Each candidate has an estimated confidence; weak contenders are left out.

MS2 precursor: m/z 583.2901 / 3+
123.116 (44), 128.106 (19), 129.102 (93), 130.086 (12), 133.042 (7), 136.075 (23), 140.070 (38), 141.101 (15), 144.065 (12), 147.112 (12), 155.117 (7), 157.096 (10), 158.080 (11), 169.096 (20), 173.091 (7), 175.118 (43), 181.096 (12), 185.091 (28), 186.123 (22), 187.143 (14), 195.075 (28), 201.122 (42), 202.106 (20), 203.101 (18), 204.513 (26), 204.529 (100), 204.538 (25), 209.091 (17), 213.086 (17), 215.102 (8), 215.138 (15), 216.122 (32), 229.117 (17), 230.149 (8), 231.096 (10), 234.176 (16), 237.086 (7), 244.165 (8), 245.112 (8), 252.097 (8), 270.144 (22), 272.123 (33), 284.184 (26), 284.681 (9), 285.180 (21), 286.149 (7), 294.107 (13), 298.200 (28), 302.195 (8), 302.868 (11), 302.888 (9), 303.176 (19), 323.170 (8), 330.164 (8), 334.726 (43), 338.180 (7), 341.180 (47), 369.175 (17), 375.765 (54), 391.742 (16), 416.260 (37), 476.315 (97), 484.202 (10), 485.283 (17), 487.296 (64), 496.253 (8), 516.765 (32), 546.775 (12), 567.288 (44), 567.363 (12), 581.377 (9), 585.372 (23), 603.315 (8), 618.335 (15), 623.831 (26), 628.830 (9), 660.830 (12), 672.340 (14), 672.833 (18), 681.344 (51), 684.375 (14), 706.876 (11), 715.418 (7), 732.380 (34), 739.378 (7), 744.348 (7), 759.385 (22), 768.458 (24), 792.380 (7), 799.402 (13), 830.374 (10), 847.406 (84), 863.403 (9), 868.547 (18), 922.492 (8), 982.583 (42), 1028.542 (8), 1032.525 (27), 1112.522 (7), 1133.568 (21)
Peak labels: 175.118: y(1), 203.101: a(2), 213.086: b(2)-H2O, 231.096: b(2), 272.123: internal-GVD, 286.149: y(2)-NH3, 303.176: y(2), 330.164: internal-DLT, 369.175: b(4)-H2O, 416.260: y(3), 484.202: b(5)-H2O, 487.296: y(4), 516.765: y(8)++, 567.288: y(9)++, 618.335: y(5), 623.831: y(10)++, 672.340: y(11)-H2O++, 672.833: y(11)-NH3++, 681.344: y(11)++, 732.380: y(6), 759.385: y(13)++, 830.374: y(7)-NH3, 847.406: y(7), 1032.525: y(8), 1112.522: b(10)-H2O, 1133.568: y(9)
Proposed peptide: ETGVDLTK(+57.02)DNMALQR (90%)
Monoisotopic mass: 1746.8570 Da
Explained intensity: 32%
Bonds covered: 12 of 14
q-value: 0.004
Protein match: Stress-70 protein, mitochondrial (Hspa9, P38647)
Position in protein: 293-307
Measured neutral mass: 1746.848 Da

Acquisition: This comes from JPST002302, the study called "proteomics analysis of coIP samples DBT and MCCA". Sample: Mus musculus. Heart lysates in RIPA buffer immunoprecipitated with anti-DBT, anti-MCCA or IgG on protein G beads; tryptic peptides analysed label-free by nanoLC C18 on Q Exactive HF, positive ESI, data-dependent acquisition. Experimental condition: genotype: wild type; treatment: anti-DBT antibody pull-down. Proteolysis was carried out with trypsin. Peptides were fragmented with HCD.